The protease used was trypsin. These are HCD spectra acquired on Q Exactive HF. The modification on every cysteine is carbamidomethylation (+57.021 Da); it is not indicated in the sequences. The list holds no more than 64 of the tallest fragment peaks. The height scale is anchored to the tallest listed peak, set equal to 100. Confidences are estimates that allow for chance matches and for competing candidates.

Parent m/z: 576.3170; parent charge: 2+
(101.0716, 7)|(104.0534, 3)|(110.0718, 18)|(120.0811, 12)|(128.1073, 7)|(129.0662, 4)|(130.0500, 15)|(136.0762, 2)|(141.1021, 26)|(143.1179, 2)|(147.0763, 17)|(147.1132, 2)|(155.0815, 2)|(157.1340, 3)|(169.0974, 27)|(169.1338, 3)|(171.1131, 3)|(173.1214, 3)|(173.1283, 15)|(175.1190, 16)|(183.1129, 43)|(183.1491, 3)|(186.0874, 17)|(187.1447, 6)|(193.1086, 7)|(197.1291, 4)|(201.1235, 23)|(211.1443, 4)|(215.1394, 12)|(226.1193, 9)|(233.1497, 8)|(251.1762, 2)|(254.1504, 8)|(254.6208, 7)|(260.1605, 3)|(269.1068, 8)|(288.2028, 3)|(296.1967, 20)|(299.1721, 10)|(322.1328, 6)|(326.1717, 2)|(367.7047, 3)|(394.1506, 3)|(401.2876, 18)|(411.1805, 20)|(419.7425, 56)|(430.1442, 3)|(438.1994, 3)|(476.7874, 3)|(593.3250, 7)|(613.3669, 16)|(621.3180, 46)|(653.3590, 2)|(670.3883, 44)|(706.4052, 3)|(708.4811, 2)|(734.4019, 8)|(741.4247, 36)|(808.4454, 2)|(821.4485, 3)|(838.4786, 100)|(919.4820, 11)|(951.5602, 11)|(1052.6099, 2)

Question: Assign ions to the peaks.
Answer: 621.32 [b6]; 411.18 [b4]; 110.07 [imm(H)]; 215.14 [y2-H2O]; 919.48 [b9]; 233.15 [y2]; 734.40 [b7]; 269.11 [b2]; 593.33 [a6]; 254.62 [b5(2+)]; 101.07 [imm(Q)]; 322.13 [b3-H2O]; 104.05 [imm(M)]; 367.70 [b7(2+)]; 706.41 [a7]

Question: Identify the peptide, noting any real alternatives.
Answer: HMAAPLIGQLT - secure

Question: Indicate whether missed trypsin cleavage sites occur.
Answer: There are none.

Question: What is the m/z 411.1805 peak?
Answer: Peak at m/z 411.1805, assigned b4: the first 4 residues (HMAA), charge 1+.

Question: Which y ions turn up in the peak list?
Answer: y2.

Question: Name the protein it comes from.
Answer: Laminin subunit alpha-2 (LAMA2, P24043), residues 1290 to 1300.